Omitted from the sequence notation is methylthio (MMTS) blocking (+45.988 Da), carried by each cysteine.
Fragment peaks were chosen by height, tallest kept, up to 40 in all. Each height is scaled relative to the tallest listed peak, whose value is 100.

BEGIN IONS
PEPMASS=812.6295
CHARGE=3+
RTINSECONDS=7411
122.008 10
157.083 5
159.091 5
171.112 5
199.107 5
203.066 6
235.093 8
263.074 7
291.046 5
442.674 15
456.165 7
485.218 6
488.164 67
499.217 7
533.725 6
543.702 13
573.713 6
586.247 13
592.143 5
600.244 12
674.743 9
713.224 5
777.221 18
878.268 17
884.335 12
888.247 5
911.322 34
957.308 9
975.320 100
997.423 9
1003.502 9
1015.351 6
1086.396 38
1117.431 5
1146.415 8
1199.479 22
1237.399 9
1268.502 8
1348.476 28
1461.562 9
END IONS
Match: SDPNVCHSEAICLPTGQCM(ox)CK
Match confidence: 0.90
Chemical formula: C93H154N26O32S9 | Theoretical neutral mass: 2434.8709 Da | Precursor mass error: -1.7 ppm | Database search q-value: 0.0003 | Stretches of unproven order: S1-D2, P3-E9, G16-Q17, C18-K21
Peak identities: 975.320 (y8), 488.164 (y8++), 1086.396 (b10), 911.322 (y8-CH4SO), 1348.476 (b12), 1199.479 (b11), 777.221 (y6), 878.268 (y7), 543.702 (b10++), 600.244 (b11++), 1237.399 (y10), 957.308 (y8-H2O), 674.743 (b12++), 1461.562 (b13), 456.165 (y8-CH4SO++), 1015.351 (b9), 203.066 (b2), 592.143 (y4), 713.224 (y6-CH4SO), 171.112 (internal PT-CO), 199.107 (internal PT)

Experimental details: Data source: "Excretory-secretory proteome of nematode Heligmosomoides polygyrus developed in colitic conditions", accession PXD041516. Sample organism: Heligmosomoides polygyrus bakeri. The sample: material: excretory-secretory products; time: L4 stage (6 days post infection). Protease: trypsin. What were the spectra measured on? LTQ Orbitrap Elite.